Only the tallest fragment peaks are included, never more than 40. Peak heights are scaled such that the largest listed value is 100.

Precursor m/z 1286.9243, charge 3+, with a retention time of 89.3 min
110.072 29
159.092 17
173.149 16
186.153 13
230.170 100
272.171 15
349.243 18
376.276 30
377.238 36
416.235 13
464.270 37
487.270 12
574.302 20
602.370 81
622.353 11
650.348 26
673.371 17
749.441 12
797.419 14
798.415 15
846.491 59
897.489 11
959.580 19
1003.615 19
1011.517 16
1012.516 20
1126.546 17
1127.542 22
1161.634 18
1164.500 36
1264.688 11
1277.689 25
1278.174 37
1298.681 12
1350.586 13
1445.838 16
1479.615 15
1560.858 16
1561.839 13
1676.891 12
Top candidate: (+229.16)-GEASVC(+57.02)SEDWESGEEFTC(+57.02)TVAHSDLPFPEK(+229.16), probability 0.90
Modifications: a TMT 6/10/11-plex tag on the N-terminus, carbamidomethylation on C6, carbamidomethylation on C18 and a TMT 6/10/11-plex tag on K30 | Matched intensity: 54% | Measured neutral mass: 3857.751 Da
Peak assignments: imm. H at 110.072, imm. W at 159.092, intact tag at 230.170, y1 at 376.276, b2 at 416.235, b3 at 487.270, b4 at 574.302, y3 at 602.370, b5 at 673.371, y4 at 749.441, y5 at 846.491, y6 at 959.580, y8 at 1161.634, b9 at 1164.500, y9 at 1298.681, b10 at 1350.586, b11 at 1479.615
Looks chimeric with: (+229.16)-FSWFVDDVEVNTATTK(+229.16)PR, charge 2, m/z 1285.69; its peaks: y2 at 272.171, b2 at 464.270, b3 at 650.348, b4 at 797.419, b6 at 1011.517, b7 at 1126.546

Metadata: Organism of origin: Bos taurus. The sample: strain: Holstein; material: blood plasma. Proteolytic enzyme: trypsin. The mass spectrometer used for acquisition was Q Exactive Plus.